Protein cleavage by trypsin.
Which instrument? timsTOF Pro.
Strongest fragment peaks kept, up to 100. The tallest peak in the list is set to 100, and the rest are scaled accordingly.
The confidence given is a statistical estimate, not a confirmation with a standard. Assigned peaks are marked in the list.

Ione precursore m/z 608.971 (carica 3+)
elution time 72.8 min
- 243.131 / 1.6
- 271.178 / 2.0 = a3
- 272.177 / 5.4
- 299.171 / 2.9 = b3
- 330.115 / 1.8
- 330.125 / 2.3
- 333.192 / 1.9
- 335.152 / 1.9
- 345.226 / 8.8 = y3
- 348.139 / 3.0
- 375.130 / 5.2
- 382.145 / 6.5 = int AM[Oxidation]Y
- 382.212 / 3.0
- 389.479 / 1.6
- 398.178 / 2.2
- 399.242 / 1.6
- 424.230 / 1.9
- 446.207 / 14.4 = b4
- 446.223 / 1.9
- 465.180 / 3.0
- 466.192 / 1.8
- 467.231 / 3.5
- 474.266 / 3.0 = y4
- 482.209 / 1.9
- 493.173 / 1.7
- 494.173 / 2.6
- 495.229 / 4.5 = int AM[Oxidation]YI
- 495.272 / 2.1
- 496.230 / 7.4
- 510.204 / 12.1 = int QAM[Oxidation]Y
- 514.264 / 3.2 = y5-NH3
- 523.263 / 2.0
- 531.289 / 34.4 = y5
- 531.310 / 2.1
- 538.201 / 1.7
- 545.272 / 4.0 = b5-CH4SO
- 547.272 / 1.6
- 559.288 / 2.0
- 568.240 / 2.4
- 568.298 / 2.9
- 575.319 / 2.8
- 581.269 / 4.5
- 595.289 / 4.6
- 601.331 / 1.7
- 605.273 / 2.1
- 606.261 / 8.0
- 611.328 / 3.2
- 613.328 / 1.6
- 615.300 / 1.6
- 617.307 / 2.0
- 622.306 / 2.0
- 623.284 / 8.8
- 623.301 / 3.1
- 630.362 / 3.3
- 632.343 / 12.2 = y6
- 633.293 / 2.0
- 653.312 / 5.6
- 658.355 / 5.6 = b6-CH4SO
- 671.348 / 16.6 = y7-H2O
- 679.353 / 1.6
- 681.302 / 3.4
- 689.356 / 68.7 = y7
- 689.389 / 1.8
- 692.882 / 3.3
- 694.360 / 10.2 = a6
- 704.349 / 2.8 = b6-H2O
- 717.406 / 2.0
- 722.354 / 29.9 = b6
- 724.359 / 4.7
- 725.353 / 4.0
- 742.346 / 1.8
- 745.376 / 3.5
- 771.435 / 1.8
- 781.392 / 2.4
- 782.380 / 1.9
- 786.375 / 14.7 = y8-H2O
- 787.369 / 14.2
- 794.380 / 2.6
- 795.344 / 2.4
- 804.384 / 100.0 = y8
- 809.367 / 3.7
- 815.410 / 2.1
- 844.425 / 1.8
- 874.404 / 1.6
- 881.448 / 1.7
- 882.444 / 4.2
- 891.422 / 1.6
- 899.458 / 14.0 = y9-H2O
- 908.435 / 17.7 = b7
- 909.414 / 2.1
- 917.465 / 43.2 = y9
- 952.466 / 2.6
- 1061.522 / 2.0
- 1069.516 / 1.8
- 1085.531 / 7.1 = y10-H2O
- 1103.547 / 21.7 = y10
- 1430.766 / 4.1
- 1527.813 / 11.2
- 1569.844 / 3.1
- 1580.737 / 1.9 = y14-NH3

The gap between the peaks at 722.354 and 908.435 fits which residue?
Difference 186.081, in line with tryptophan (W) (residue mass 186.079).

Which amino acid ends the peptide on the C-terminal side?
Arginine, written R.

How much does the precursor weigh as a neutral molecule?
First m/z − 1.00728, then × 3: 1823.891 Da.

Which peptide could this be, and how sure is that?
VQAM[Oxidation]YIWIDGTGEGLR
Match probability: 0.99

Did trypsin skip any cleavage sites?
None present.